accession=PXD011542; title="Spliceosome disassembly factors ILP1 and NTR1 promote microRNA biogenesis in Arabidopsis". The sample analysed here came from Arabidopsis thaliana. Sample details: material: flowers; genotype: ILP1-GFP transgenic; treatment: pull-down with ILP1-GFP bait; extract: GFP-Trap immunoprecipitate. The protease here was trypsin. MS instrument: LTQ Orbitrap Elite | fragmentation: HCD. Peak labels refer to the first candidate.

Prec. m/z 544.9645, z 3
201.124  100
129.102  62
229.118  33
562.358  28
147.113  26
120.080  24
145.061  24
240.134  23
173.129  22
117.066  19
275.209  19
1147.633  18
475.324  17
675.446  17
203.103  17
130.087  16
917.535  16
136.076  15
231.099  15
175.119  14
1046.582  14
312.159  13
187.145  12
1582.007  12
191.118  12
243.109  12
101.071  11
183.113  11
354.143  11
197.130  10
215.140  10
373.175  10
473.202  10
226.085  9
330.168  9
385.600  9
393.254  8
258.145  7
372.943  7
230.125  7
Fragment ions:
* 147.113 = y1 +K
* 275.209 = y2 +K
* 475.324 = y4 +SL
* 562.358 = y5 +S
* 675.446 = y6 +L
* 917.535 = y8 +NQ
* 1046.582 = y9 +E
* 1147.633 = y10 +T
* 145.061 = b2 +GS
* 258.145 = b3 +L
* 373.175 = b4 +D
* 129.102 = y1-H2O
* 130.087 = y1-NH3
* 393.254 = y7-H2O²⁺
* 240.134 = b3-H2O
* 117.066 = a2
* 312.159 = internal-DIT-H2O
* 330.168 = internal-DIT
* 473.202 = internal-TENQ
* 101.071 = imm(Q)
First choice: GSLDITENQLSSLKK
Confidence in the match: 99%
Mods: none | Calculated monoisotopic mass: 1631.8730 Da | Observed mass: 1631.872 Da